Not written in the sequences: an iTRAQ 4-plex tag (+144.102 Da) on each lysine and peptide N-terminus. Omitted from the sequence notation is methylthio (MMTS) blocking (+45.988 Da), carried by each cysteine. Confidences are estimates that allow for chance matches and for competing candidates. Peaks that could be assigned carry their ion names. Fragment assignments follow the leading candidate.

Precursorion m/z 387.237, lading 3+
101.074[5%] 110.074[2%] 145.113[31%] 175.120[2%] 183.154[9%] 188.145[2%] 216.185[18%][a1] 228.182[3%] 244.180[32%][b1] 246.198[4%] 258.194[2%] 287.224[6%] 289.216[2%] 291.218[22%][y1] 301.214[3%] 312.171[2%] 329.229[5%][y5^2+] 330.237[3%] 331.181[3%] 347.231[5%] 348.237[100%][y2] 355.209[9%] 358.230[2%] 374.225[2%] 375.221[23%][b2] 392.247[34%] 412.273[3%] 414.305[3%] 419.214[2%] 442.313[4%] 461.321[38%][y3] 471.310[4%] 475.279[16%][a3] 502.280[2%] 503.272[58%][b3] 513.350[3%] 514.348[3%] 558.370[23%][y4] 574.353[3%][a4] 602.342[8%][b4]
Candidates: {"VMQVPIGK": 0.99}
Mods: only the fixed ones; Molecular formula: C47[13C]6H94N12[15N]2O12S; Matched intensity: 69%; Backbone bonds with an ion: 7 of 7; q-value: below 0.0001; Species: Acidithiobacillus ferrooxidans

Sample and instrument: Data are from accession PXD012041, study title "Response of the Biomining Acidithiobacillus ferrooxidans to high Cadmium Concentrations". Sampled organism(s): Acidithiobacillus ferrooxidans ATCC 53993. Conditions of this sample: strain: ATCC 53993; material: cells; itraq mix: control (114), adapted to 100 mM CdSO4 (115), 60 min shock in 75 mM CdSO4 (116). enzyme=trypsin. MS/MS acquired on TripleTOF 5600.